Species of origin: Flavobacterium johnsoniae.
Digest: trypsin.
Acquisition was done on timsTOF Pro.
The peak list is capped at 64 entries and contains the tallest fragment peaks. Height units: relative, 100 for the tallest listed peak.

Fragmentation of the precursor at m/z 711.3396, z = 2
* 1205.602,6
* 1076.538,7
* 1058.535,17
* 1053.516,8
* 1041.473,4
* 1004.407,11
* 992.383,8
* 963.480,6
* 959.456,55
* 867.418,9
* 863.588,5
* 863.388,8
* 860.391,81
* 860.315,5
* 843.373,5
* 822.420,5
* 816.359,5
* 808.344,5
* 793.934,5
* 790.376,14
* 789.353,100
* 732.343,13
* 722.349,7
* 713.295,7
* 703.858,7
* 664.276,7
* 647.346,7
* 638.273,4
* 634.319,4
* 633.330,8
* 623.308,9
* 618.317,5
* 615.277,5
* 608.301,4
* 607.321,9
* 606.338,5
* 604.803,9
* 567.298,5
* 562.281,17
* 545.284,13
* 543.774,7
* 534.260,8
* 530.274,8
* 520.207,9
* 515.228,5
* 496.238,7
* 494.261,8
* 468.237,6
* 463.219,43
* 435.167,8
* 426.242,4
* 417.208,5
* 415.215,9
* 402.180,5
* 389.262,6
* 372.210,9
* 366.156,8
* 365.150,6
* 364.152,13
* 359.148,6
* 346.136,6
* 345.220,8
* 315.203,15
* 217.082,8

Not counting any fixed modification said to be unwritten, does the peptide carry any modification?
No, there is none to report.

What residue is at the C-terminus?
The residue is lysine (K).

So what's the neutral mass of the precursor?
1420.665 Da = 2 × (m/z − 1.00728).

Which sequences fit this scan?
TDFVVAGDNMGPAK
Estimated confidence: 99%

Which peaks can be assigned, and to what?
{"b2": 217.082, "y3": 315.203, "b3-H2O": 346.136, "b3": 364.152, "b4": 463.219, "b5": 562.281, "b6": 633.330, "y7": 732.343, "y8": 789.353, "y9-NH3": 843.373, "y9": 860.391, "y10": 959.456, "y11": 1058.535, "y12": 1205.602}

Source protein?
DNA ligase (ligA, A5FE87), residues 630 to 643.